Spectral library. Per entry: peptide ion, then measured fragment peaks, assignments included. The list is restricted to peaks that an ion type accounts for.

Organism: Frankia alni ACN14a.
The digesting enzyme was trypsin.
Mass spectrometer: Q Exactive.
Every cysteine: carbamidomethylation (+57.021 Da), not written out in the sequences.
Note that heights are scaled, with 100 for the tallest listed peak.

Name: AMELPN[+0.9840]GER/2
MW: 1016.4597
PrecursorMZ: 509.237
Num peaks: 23
84.045 6 immonium E-H2O
86.097 73 immonium L/I
102.055 11 immonium E
104.053 6 immonium M
112.087 4 immonium R-NH3
158.092 5 y1-NH3
175.090 82 a2
175.118 43 y1
203.085 75 b2
213.087 5 int PN[+0.9840]
261.090 12 int ME
287.135 22 y5(2+)
304.161 8 y2
332.128 48 b3
361.183 41 y3
458.200 4 y4-H2O
476.210 30 y4
555.252 11 y5-H2O
556.241 7 y5-NH3
573.263 100 y5
686.346 9 y6
797.376 6 y7-H2O
815.391 23 y7
Conf.: confident, 99%

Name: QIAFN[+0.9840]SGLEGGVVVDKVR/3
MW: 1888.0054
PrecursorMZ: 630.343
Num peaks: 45
143.118 6 int GL-CO
171.113 9 int GL
175.119 24 y1
191.118 26 int AF-CO
214.117 5 int GGV
214.155 76 a2
219.113 8 int AF
224.139 8 b2-H2O
225.122 10 b2-NH3
242.077 11 int N[+0.9840]SG-H2O
242.150 19 b2
260.087 11 int N[+0.9840]SG
274.187 13 y2
295.177 12 b3-H2O
296.159 15 b3-NH3
308.693 6 y5(2+)
313.187 16 b3
358.226 14 y6(2+)
373.172 6 int N[+0.9840]SGL
402.282 38 y3
436.268 7 y8(2+)
442.241 7 b4-H2O
464.782 15 y9(2+)
517.309 36 y4
520.298 10 y10-H2O(2+)
529.309 17 y10(2+)
557.272 15 b5-H2O
585.846 8 y11(2+)
614.357 22 y12(2+)
616.378 62 y5
624.343 10 p-H2O(3+)
657.872 31 y13(2+)
701.324 19 b7-H2O
706.379 8 y14-H2O(2+)
788.920 19 y15(2+)
814.522 9 y7
824.439 16 y16(2+)
871.537 30 y8
928.558 100 y9
943.453 6 b9-H2O
1156.568 10 b12-H2O
1170.691 8 y11
1227.702 14 y12
1429.773 5 y14
1430.767 6 y14+i
Conf.: confident, 99%

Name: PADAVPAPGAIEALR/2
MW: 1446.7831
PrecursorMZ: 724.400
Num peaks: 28
127.087 1 int PG-CO
141.102 5 a2
143.118 2 int AV-CO
155.081 2 int PG
159.076 2 int AD-CO
169.097 6 b2
169.133 1 int VP-CO
171.113 2 int AV
175.119 6 y1
187.071 1 int AD
197.128 1 int VP
258.108 1 int ADA
284.124 28 b3
286.139 2 int DAV
327.166 9 a4
339.203 1 int AVPA
355.161 56 b4
359.242 2 y3
413.743 3 y8(2+)
426.235 15 a5
454.230 12 b5
826.480 8 y8
897.513 2 y9
977.542 2 y10-NH3
994.568 100 y10
1093.640 4 y11
1164.674 1 y12
1279.693 2 y13
Conf.: confident, 99%

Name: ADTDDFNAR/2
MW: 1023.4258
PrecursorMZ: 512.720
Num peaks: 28
74.061 44 immonium T
88.040 8 immonium D
112.087 11 immonium R-NH3
120.081 14 immonium F
157.108 5 y1-H2O
158.092 7 y1-NH3
159.077 56 a2
175.119 54 y1
187.072 72 b2
189.087 26 int DT-CO
199.072 17 int DT-H2O
217.082 30 int DT
246.156 19 y2
270.108 5 b3-H2O
288.119 8 b3
314.098 13 int DTD-H2O
332.109 12 int DTD
343.171 10 y3-NH3
360.199 44 y3
410.683 6 y7-H2O(2+)
468.197 26 y8-H2O(2+)
507.268 84 y4
622.295 100 y5
719.310 3 y6-H2O
737.321 83 y6
820.363 5 y7-H2O
838.368 58 y7
953.402 8 y8
Conf.: confident, 99%